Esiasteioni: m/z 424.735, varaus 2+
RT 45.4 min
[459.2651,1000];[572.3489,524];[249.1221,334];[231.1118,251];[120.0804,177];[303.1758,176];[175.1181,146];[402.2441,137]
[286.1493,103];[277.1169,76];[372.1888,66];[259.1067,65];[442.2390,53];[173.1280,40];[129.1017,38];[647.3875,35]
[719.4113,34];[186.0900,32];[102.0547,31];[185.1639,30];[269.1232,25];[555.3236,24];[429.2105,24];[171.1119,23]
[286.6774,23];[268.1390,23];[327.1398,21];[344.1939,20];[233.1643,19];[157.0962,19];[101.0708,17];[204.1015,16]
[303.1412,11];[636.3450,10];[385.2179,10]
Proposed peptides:
- EFLGVQR	99%
Molecular formula: C38H61N11O11
Theoretical neutral mass: 847.4552 Da
Matched intensity: 85%
Cleavages seen: 6 of 6
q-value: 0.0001
Species: Vibrio cholerae
Precursor neutral mass: 847.455 Da
Residues the ladder does not order: none
Peak assignments: y1 = 175.1181 | y2 = 303.1758 | y3 = 402.2441 | y4 = 459.2651 | y5 = 572.3489 | y5(2+) = 286.6774 | y6 = 719.4113 | b2 = 277.1169 | y2-NH3 = 286.1493 | y3-NH3 = 385.2179 | y4-NH3 = 442.2390 | y5-NH3 = 555.3236 | b2-H2O = 259.1067 | b3-H2O = 372.1888 | b4-H2O = 429.2105 | a1 = 102.0547 | a2 = 249.1221 | GV-CO internal = 129.1017 | GV internal = 157.0962 | LG internal = 171.1119 | Q immonium = 101.0708 | F immonium = 120.0804

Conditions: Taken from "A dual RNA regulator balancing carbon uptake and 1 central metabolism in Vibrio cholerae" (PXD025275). The sample was taken from Vibrio cholerae O1 biovar El Tor str. N16961. The sample: material: cell lysate immunoprecipitate; genotype: wild type with SPA-tagged vcdP over-expression plasmid; treatment: anti-FLAG pull-down; medium: LB; time: mid-log phase. The sample was digested using trypsin. Instrument: Q Exactive Plus (fragmentation by HCD).